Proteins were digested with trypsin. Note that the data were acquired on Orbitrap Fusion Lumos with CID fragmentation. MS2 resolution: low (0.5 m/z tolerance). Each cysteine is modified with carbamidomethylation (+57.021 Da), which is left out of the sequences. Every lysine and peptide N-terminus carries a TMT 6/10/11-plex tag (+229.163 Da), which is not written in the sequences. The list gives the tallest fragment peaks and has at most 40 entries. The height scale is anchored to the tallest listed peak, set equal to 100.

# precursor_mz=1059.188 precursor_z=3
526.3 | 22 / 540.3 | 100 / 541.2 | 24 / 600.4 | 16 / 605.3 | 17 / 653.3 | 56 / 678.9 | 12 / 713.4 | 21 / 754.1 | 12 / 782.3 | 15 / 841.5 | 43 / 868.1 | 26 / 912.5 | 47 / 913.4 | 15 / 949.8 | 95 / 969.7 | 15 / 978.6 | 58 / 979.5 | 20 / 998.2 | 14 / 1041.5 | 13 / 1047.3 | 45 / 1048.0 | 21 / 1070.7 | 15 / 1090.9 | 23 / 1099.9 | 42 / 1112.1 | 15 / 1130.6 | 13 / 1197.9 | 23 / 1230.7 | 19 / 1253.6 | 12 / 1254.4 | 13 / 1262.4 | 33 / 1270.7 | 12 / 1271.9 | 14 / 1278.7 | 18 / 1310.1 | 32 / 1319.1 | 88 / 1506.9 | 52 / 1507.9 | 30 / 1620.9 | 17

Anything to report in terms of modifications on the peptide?
No modifications to list.

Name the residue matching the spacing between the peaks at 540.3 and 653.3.
Gap of 113.0 observed, consistent with residue mass 113.1 for leucine or isoleucine (L/I).

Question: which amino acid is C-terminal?
That is tyrosine (Y).

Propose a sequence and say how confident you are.
VAAELQAGTCYINNYNVSPVELPFGGY
Confidence: near certain

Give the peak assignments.
y5+ at 540.3; b15++ at 949.8; b22++ at 1319.1; y9+ at 978.6; y6+ at 653.3; b12+ at 1506.9; b7+ at 912.5; b17-H2O++ at 1047.3; b6+ at 841.5; b18++ at 1099.9; b21++ at 1262.4; b12+ isotope at 1507.9; b14++ at 868.1; y5+ isotope at 541.2; b20++ at 1197.9; b5+ at 713.4; y9+ isotope at 979.5; b10+ at 1230.7; y12+ at 1278.7; b13+ at 1620.9; b4+ at 600.4; b7+ isotope at 913.4; b8+ at 969.7; b9+ at 1070.7; y7+ at 782.3; b21-H2O++ or b21-NH3++ at 1253.6; b12++ at 754.1

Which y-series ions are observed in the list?
y5, y6, y7, y9 and y12.